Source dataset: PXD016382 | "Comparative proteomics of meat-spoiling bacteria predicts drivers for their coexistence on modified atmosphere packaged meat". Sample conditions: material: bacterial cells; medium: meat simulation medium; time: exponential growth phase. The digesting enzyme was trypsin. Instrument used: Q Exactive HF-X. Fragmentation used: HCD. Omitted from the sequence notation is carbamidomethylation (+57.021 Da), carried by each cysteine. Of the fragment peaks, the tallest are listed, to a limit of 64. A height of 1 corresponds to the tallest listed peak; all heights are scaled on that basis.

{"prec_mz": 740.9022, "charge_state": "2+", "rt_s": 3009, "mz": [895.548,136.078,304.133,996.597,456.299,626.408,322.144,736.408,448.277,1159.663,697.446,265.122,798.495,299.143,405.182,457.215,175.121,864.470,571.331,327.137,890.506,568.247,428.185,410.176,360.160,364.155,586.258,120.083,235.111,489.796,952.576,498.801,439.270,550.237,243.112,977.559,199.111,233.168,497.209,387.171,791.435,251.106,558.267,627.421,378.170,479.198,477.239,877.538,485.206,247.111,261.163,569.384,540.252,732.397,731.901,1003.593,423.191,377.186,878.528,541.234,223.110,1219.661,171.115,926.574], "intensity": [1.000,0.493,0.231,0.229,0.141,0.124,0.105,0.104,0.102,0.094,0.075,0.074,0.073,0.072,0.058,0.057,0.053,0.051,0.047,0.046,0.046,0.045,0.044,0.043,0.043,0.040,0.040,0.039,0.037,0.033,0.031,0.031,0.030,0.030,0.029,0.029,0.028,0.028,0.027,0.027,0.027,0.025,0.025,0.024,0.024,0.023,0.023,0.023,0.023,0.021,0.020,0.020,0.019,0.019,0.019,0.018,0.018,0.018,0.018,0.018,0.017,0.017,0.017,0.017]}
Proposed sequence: ASYYTPTAGLPALR - secure, 99%
PTMs: none; Elemental formula: C68H105N17O20; Calculated mass: 1479.7722 Da; Error: +11.9 ppm; Bonds covered: 9 of 13; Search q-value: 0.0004; Neutral mass: 1479.790 Da; Order not shown by the fragments: A1-Y3, P11-L13
What each peak is:
- 895.548: y9
- 136.078: immonium Y
- 304.133: b3-H2O
- 996.597: y10
- 456.299: y4
- 626.408: y6
- 322.144: b3
- 448.277: y9²⁺
- 1159.663: y11
- 697.446: y7
- 265.122: internal YT
- 798.495: y8
- 299.143: internal YY-CO
- 457.215: a4
- 175.121: y1
- 571.331: y11-H2O²⁺
- 327.137: internal YY
- 568.247: b5-H2O
- 428.185: internal YYT
- 410.176: internal YYT-H2O
- 586.258: b5
- 489.796: y10-H2O²⁺
- 498.801: y10²⁺
- 439.270: y4-NH3
- 199.111: internal TP
- 251.106: internal SY
- 558.267: a5
- 877.538: y9-H2O
- 485.206: b4
- 247.111: internal YT-H2O
- 569.384: y5
- 732.397: parent-H2O²⁺ M+1
- 731.901: parent-H2O²⁺
- 878.528: y9-NH3
- 223.110: internal SY-CO
- 171.115: internal GL
Likely also present: LFNQLQPYTISR, charge 2, m/z 740.41; its peaks: b2 261.163, y6 736.408, y7 864.470, y8 977.559, y10 1219.661